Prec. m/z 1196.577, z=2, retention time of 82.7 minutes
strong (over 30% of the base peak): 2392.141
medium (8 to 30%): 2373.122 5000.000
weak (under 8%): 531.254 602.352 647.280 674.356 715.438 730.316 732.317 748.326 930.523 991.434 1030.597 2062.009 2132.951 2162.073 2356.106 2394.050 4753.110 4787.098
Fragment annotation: y5 = 602.35; y6 = 715.44; y8 = 930.52; y18 = 2062.01; b6 = 647.28; b19 = 2132.95; precursor = 2392.14
Rank 1: C[Carbamidomethyl]AVSQTSGWENEINTINDILK - 0.90
Mods: carbamidomethylation on C1; Chemical formula: C101H162N28O37S; Bonds covered: 6 of 20; Measured neutral mass: 2391.139 Da; Residues the ladder does not order: C1-V3, S4-T6, S7-I13, N14-T15, N17-I19, L20-K21

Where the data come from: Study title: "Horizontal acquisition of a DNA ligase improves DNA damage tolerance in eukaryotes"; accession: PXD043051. The sample was sourced from Adineta vaga. Sample details: material: whole animal soluble protein extract. Digestion of the proteins employed trypsin. The peptides were measured on timsTOF Pro.